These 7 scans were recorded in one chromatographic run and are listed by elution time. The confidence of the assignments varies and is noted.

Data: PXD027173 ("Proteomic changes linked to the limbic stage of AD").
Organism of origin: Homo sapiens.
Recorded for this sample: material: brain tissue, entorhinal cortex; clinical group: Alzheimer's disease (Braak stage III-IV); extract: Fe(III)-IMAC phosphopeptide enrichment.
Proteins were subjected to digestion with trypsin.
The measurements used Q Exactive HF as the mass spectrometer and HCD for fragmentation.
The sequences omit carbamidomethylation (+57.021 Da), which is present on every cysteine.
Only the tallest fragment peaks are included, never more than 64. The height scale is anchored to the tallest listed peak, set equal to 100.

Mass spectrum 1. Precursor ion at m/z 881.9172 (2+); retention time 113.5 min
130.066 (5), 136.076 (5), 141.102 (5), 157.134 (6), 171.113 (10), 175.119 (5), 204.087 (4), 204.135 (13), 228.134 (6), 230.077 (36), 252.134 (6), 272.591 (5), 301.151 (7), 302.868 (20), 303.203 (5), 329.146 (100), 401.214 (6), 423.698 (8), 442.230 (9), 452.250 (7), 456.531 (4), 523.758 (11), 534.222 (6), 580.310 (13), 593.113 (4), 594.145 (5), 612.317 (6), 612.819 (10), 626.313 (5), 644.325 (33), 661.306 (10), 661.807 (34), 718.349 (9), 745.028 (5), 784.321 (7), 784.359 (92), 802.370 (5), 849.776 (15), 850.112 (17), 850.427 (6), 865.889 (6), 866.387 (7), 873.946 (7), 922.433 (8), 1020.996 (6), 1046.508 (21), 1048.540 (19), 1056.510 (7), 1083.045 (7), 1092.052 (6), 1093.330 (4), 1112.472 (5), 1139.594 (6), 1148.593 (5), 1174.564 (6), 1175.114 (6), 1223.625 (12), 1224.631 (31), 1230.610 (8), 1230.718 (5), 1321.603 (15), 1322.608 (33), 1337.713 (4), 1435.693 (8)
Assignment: NDVLPLSNS[Phospho]VPEDVGK
Confidence in the match: tentative, 50%
Lower-ranked matches: NDVLPLS[Phospho]NSVPEDVGK (tentative, 40%)
The doubt is over which residue is modified.
Peaks accounted for, taking the likeliest candidate:
130.066 5 ?
136.076 5 ?
141.102 5 ?
157.134 6 ?
171.113 10 ?
175.119 5 ?
204.087 4 ?
204.135 13 y2
228.134 6 ?
230.077 36 b2
252.134 6 ?
272.591 5 ?
301.151 7 a3
302.868 20 ?
303.203 5 y3
329.146 100 b3
401.214 6 ?
423.698 8 ?
442.230 9 b4
452.250 7 ?
456.531 4 ?
523.758 11 ?
534.222 6 ?
580.310 13 ?
593.113 4 ?
594.145 5 ?
612.317 6 y12-H3PO4^2
612.819 10 ?
626.313 5 y6-H2O
644.325 33 y6
661.306 10 y12^2
661.807 34 ?
718.349 9 ?
745.028 5 ?
784.321 7 ?
784.359 92 ?
802.370 5 ?
849.776 15 ?
850.112 17 ?
850.427 6 ?
865.889 6 ?
866.387 7 ?
873.946 7 ?
922.433 8 ?
1020.996 6 ?
1046.508 21 ?
1048.540 19 ?
1056.510 7 ?
1083.045 7 ?
1092.052 6 ?
1093.330 4 ?
1112.472 5 ?
1139.594 6 ?
1148.593 5 ?
1174.564 6 ?
1175.114 6 ?
1223.625 12 y12-H3PO4
1224.631 31 ?
1230.610 8 ?
1230.718 5 ?
1321.603 15 y12
1322.608 33 ?
1337.713 4 ?
1435.693 8 ?

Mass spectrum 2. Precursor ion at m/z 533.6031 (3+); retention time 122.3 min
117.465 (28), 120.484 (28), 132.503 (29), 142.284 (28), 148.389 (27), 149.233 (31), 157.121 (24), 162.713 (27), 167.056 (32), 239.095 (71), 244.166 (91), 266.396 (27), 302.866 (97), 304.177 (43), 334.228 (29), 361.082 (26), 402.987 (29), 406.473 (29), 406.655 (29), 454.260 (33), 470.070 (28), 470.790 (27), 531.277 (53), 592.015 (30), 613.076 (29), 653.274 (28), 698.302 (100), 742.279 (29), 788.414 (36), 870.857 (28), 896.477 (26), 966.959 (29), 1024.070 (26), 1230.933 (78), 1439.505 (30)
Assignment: RFS[Phospho]LNLGSITDAPK
Confidence in the match: good, 90%
Elemental formula: C67H112N19O24P
Peaks accounted for:
117.465 28 ?
120.484 28 ?
132.503 29 ?
142.284 28 ?
148.389 27 ?
149.233 31 ?
157.121 24 ?
162.713 27 ?
167.056 32 ?
239.095 71 ?
244.166 91 y2
266.396 27 ?
302.866 97 ?
304.177 43 b2
334.228 29 ?
361.082 26 ?
402.987 29 ?
406.473 29 ?
406.655 29 ?
454.260 33 ?
470.070 28 ?
470.790 27 ?
531.277 53 y5
592.015 30 ?
613.076 29 ?
653.274 28 ?
698.302 100 b5
742.279 29 ?
788.414 36 y8
870.857 28 ?
896.477 26 ?
966.959 29 ?
1024.070 26 ?
1230.933 78 ?
1439.505 30 ?

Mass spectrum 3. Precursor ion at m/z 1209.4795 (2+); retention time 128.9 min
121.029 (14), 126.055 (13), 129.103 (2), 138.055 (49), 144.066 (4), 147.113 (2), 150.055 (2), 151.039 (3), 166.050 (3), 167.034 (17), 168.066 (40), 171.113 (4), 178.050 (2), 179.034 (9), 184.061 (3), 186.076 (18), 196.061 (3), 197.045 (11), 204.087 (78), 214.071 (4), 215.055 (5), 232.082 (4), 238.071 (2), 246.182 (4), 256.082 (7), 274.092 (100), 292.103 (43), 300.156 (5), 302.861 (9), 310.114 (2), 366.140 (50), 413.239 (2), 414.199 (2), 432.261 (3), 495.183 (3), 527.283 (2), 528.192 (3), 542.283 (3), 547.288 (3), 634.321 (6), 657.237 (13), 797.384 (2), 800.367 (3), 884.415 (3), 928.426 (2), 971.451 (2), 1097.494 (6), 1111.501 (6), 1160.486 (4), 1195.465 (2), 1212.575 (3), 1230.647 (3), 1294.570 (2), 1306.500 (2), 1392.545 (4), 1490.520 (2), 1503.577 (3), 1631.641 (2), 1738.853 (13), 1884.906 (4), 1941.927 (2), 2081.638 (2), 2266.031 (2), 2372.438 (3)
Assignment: VAELEEEQS[Phospho]QGS[Phospho]SSYSDWVK
Confidence in the match: fair, 80%
Lower-ranked matches: VAELEEEQS[Phospho]QGSS[Phospho]SYSDWVK (speculative, 5%)
The doubt is over which residue is modified.
Peaks accounted for, taking the likeliest candidate:
121.029 14 ?
126.055 13 ?
129.103 2 y1-H2O
138.055 49 ?
144.066 4 ?
147.113 2 y1
150.055 2 ?
151.039 3 ?
166.050 3 ?
167.034 17 ?
168.066 40 ?
171.113 4 b2
178.050 2 ?
179.034 9 ?
184.061 3 ?
186.076 18 ?
196.061 3 ?
197.045 11 ?
204.087 78 ?
214.071 4 ?
215.055 5 ?
232.082 4 ?
238.071 2 ?
246.182 4 y2
256.082 7 ?
274.092 100 ?
292.103 43 ?
300.156 5 b3
302.861 9 ?
310.114 2 ?
366.140 50 ?
413.239 2 b4
414.199 2 ?
432.261 3 y3
495.183 3 ?
527.283 2 ?
528.192 3 ?
542.283 3 b5
547.288 3 y4
634.321 6 y5
657.237 13 ?
797.384 2 y6
800.367 3 b7
884.415 3 y7
928.426 2 b8
971.451 2 y8
1097.494 6 y10-H3PO4
1111.501 6 ?
1160.486 4 p-H3PO4^2
1195.465 2 y10
1212.575 3 ?
1230.647 3 ?
1294.570 2 ?
1306.500 2 y11-NH3
1392.545 4 y12-H3PO4
1490.520 2 y12
1503.577 3 ?
1631.641 2 ?
1738.853 13 ?
1884.906 4 ?
1941.927 2 ?
2081.638 2 ?
2266.031 2 ?
2372.438 3 ?

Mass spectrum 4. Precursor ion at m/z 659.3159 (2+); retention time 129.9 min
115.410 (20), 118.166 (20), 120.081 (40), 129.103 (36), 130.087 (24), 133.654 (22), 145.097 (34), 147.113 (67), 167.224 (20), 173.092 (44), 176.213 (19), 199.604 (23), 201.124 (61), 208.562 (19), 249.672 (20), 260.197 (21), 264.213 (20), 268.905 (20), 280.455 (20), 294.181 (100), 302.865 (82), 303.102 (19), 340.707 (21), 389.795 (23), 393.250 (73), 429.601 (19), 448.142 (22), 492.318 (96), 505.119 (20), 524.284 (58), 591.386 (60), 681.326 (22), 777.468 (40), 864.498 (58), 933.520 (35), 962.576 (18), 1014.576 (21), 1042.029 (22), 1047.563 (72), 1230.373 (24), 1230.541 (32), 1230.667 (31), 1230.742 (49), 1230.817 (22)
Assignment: ATNS[Phospho]SWVVVFK
Confidence in the match: firm, 98%
Elemental formula: C58H89N14O19P
Peaks accounted for:
115.410 20 ?
118.166 20 ?
120.081 40 imm(F)
129.103 36 y1-H2O
130.087 24 y1-NH3
133.654 22 ?
145.097 34 a2
147.113 67 y1
167.224 20 ?
173.092 44 b2
176.213 19 ?
199.604 23 ?
201.124 61 ?
208.562 19 ?
249.672 20 ?
260.197 21 ?
264.213 20 ?
268.905 20 ?
280.455 20 ?
294.181 100 y2
302.865 82 ?
303.102 19 ?
340.707 21 ?
389.795 23 ?
393.250 73 y3
429.601 19 ?
448.142 22 ?
492.318 96 y4
505.119 20 ?
524.284 58 y9-H3PO4^2
591.386 60 y5
681.326 22 ?
777.468 40 y6
864.498 58 y7
933.520 35 y8-H3PO4
962.576 18 ?
1014.576 21 ?
1042.029 22 ?
1047.563 72 y9-H3PO4
1230.373 24 ?
1230.541 32 ?
1230.667 31 ?
1230.742 49 ?
1230.817 22 ?

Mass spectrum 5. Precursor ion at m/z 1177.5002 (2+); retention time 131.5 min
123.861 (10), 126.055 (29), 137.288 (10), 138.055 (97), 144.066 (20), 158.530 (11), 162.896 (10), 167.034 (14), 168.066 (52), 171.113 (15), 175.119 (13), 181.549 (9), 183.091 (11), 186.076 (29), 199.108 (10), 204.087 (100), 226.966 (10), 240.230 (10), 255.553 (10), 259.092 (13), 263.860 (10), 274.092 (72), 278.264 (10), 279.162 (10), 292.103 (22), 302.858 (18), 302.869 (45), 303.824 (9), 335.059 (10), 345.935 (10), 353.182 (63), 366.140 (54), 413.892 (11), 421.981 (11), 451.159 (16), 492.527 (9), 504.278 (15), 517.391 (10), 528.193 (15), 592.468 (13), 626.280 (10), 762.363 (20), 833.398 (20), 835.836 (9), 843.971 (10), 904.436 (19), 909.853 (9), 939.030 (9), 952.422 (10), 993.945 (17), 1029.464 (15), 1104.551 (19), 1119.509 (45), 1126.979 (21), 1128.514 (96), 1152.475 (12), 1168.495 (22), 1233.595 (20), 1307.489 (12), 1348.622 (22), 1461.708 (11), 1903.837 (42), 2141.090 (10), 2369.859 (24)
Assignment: TPAT[Phospho]PDDDLDESLAAEESELR
Confidence in the match: firm, 99%
Elemental formula: C93H149N24O45P
Peaks accounted for:
123.861 10 ?
126.055 29 ?
137.288 10 ?
138.055 97 ?
144.066 20 ?
158.530 11 ?
162.896 10 ?
167.034 14 ?
168.066 52 ?
171.113 15 a2
175.119 13 y1
181.549 9 ?
183.091 11 ?
186.076 29 ?
199.108 10 b2
204.087 100 ?
226.966 10 ?
240.230 10 ?
255.553 10 ?
259.092 13 ?
263.860 10 ?
274.092 72 ?
278.264 10 ?
279.162 10 ?
292.103 22 ?
302.858 18 ?
302.869 45 ?
303.824 9 ?
335.059 10 ?
345.935 10 ?
353.182 63 b4-H3PO4
366.140 54 ?
413.892 11 ?
421.981 11 ?
451.159 16 b4
492.527 9 ?
504.278 15 y4
517.391 10 ?
528.193 15 ?
592.468 13 ?
626.280 10 ?
762.363 20 y6
833.398 20 y7
835.836 9 ?
843.971 10 ?
904.436 19 y8
909.853 9 ?
939.030 9 ?
952.422 10 y17^2
993.945 17 y18-H3PO4^2
1029.464 15 y19-H3PO4^2
1104.551 19 y10
1119.509 45 ?
1126.979 21 y20^2
1128.514 96 p-H3PO4^2
1152.475 12 b11-H3PO4
1168.495 22 p-H2O^2
1233.595 20 y11
1307.489 12 ?
1348.622 22 y12
1461.708 11 y13
1903.837 42 y17
2141.090 10 ?
2369.859 24 ?

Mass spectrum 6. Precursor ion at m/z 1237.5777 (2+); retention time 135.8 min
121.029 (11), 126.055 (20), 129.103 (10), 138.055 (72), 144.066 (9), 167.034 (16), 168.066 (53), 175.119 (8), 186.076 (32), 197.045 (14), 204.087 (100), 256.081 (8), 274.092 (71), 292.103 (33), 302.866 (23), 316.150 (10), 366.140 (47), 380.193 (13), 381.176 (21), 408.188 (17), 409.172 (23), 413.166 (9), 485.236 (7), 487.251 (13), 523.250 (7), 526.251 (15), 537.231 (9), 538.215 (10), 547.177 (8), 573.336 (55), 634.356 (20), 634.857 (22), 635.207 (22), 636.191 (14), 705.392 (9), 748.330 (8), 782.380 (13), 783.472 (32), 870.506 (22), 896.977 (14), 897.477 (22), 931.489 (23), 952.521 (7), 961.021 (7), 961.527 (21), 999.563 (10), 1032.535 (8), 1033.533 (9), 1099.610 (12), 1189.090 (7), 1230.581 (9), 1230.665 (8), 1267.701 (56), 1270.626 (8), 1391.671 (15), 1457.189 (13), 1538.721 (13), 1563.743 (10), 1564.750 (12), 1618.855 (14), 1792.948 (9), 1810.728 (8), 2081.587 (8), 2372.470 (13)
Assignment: ISGGSGSGSS[Phospho]PFLDLTPEPGAAVYK
Confidence in the match: speculative, 30%
Lower-ranked matches: ISGGSGSGS[Phospho]SPFLDLTPEPGAAVYK (speculative, 10%); ISGGSGSGSSPFLDLT[Phospho]PEPGAAVYK (speculative, 5%)
The doubt is over which residue is modified.
Peaks accounted for, taking the likeliest candidate:
121.029 11 ?
126.055 20 ?
129.103 10 y1-H2O
138.055 72 ?
144.066 9 ?
167.034 16 ?
168.066 53 ?
175.119 8 ?
186.076 32 ?
197.045 14 ?
204.087 100 ?
256.081 8 ?
274.092 71 ?
292.103 33 ?
302.866 23 ?
316.150 10 ?
366.140 47 ?
380.193 13 ?
381.176 21 ?
408.188 17 ?
409.172 23 ?
413.166 9 ?
485.236 7 ?
487.251 13 ?
523.250 7 ?
526.251 15 ?
537.231 9 ?
538.215 10 ?
547.177 8 ?
573.336 55 ?
634.356 20 ?
634.857 22 ?
635.207 22 ?
636.191 14 ?
705.392 9 y7
748.330 8 ?
782.380 13 ?
783.472 32 ?
870.506 22 ?
896.977 14 ?
897.477 22 ?
931.489 23 y9
952.521 7 ?
961.021 7 ?
961.527 21 ?
999.563 10 ?
1032.535 8 y10
1033.533 9 y10 M+1
1099.610 12 ?
1189.090 7 ?
1230.581 9 ?
1230.665 8 ?
1267.701 56 ?
1270.626 8 ?
1391.671 15 ?
1457.189 13 ?
1538.721 13 ?
1563.743 10 ?
1564.750 12 ?
1618.855 14 ?
1792.948 9 ?
1810.728 8 ?
2081.587 8 ?
2372.470 13 ?

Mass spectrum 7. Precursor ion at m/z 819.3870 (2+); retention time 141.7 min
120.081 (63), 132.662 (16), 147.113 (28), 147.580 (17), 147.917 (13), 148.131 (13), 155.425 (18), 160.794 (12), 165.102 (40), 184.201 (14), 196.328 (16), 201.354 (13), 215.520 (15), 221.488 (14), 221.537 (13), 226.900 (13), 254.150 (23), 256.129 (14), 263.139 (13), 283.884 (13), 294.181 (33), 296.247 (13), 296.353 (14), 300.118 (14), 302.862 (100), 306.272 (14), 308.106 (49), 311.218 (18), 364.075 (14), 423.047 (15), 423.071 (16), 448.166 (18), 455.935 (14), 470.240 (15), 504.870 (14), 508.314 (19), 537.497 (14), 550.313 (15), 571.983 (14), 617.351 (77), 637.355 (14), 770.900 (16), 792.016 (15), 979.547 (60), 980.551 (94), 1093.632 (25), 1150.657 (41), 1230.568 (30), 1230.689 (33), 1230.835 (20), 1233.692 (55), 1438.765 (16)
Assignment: FCT[Phospho]GLTQIETLFK
Confidence in the match: firm, 99%
Elemental formula: C71H113N16O24PS
Peaks accounted for:
120.081 63 imm(F)
132.662 16 ?
147.113 28 y1
147.580 17 ?
147.917 13 ?
148.131 13 ?
155.425 18 ?
160.794 12 ?
165.102 40 ?
184.201 14 ?
196.328 16 ?
201.354 13 ?
215.520 15 ?
221.488 14 ?
221.537 13 ?
226.900 13 ?
254.150 23 ?
256.129 14 ?
263.139 13 ?
283.884 13 ?
294.181 33 y2
296.247 13 ?
296.353 14 ?
300.118 14 ?
302.862 100 ?
306.272 14 ?
308.106 49 b2
311.218 18 ?
364.075 14 ?
423.047 15 ?
423.071 16 ?
448.166 18 b4-H3PO4
455.935 14 ?
470.240 15 ?
504.870 14 ?
508.314 19 y4
537.497 14 ?
550.313 15 ?
571.983 14 ?
617.351 77 ?
637.355 14 y5
770.900 16 ?
792.016 15 ?
979.547 60 y8
980.551 94 ?
1093.632 25 ?
1150.657 41 ?
1230.568 30 ?
1230.689 33 ?
1230.835 20 ?
1233.692 55 ?
1438.765 16 ?